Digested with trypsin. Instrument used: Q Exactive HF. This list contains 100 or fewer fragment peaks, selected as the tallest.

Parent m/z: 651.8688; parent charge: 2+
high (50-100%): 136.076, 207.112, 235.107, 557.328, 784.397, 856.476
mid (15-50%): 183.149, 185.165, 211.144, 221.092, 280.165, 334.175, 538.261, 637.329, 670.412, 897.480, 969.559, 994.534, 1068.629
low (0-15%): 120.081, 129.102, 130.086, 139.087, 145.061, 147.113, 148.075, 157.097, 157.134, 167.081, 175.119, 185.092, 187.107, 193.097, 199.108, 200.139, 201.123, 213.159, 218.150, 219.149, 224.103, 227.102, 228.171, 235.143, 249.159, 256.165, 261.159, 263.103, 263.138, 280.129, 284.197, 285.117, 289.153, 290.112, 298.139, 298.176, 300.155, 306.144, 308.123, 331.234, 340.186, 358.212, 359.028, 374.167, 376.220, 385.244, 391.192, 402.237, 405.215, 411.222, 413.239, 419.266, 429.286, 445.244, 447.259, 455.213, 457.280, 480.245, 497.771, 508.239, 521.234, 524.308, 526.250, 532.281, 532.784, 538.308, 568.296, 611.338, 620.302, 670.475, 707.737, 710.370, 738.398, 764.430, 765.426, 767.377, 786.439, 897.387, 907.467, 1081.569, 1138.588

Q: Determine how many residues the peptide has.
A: It has 12 residues.

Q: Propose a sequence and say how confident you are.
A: AYVLAN(deam)LPELAK [high, 98%]

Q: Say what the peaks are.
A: b2 at 235.107 | a2 at 207.112 | immonium Y at 136.076 | y8 at 856.476 | y5 at 557.328 | y9 at 969.559 | b3 at 334.175 | y6 at 670.412 | int LP-28 at 183.149 | int LP at 211.144 | int VL-28 at 185.165 | y10 at 1068.629 | int LPE at 340.186 | int PE at 227.102 | int PELA at 411.222 | y3 at 331.234 | int VL at 213.159 | y1 at 147.113 | int LAN(deam) at 300.155 | y1-18 at 129.102 | y2 at 218.150 | b4 at 447.259 | int N(deam)LPE at 455.213 | int YV-28 at 235.143 | y1-17 at 130.086 | int YV at 263.138 | int VLA at 284.197 | int YVL at 376.220 | y2-17 at 201.123 | y2-18 at 200.139 | int PE-28 at 199.108 | a4 at 419.266 | int LAN(deam)L at 413.239